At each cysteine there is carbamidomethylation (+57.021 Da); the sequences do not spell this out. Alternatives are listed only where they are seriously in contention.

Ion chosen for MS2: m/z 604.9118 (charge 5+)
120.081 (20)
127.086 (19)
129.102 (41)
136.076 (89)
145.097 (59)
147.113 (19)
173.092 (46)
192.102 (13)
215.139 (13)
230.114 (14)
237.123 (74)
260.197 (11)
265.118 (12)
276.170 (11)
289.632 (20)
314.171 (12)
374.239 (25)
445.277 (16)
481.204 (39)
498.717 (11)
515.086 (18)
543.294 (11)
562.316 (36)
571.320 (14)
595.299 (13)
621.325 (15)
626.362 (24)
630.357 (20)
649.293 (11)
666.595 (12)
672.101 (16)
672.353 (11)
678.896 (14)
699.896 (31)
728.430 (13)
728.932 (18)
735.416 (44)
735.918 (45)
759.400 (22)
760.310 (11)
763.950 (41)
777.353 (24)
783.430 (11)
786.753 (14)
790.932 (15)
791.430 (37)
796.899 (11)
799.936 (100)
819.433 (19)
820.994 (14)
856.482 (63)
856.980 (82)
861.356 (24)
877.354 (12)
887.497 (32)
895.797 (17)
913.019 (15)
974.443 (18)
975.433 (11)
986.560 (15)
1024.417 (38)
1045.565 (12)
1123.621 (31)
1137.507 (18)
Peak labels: y1 = 147.113, y2 = 260.197, y3 = 374.239, y4 = 445.277, y6 = 630.357, y7 = 759.400, y8 = 887.497, y9 = 986.560, y10 = 1123.621, y10++ = 562.316, y11++ = 626.362, y12++ = 699.896, y13++ = 735.416, y14++ = 799.936, y15++ = 856.482, y15+++ = 571.320, y16++ = 913.019, y21+++ = 819.433, y23+++ = 895.797, b2 = 173.092, y1-H2O = 129.102, y14-H2O++ = 790.932, y14-NH3++ = 791.430, a2 = 145.097, int(TQ) = 230.114, int(TY-CO) = 237.123, int(TY) = 265.118, int(FK) = 276.170, int(IEA) = 314.171, imm F = 120.081, imm Y = 136.076, y13++ isotope = 735.918, y15++ isotope = 856.980
Possible peptides:
1) ATYTQTHMDFIIEAFKHVKENAANIK (high, 99%)
Calculated mass: 3019.5226 Da
Bond coverage: 18 of 25
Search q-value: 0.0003
Species: Escherichia coli
Observed mass: 3019.523 Da
Stretches of unproven order: A1-T2, T4-Q5, T6-F10, N21-A22

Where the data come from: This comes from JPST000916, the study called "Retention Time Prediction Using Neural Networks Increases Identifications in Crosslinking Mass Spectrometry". Derived from Escherichia coli. The study develops a neural network (xiRT) to predict chromatographic retention times of crosslinked peptides and uses them to rescore crosslink identifications. Data come from a DSS-crosslinked E. coli lysate separated by SEC, SCX, hSAX and reversed-phase chromatography, and from a crosslinked Fanconi anaemia monoubiquitin ligase complex separated by SCX and reversed phase. Conditions of this sample: material: Fanconi anaemia monoubiquitin ligase complex; extract: SCX fractionation; fraction: SCX 25 to 28. Enzymatic digestion was performed using trypsin. For these measurements the instrument was Q Exactive.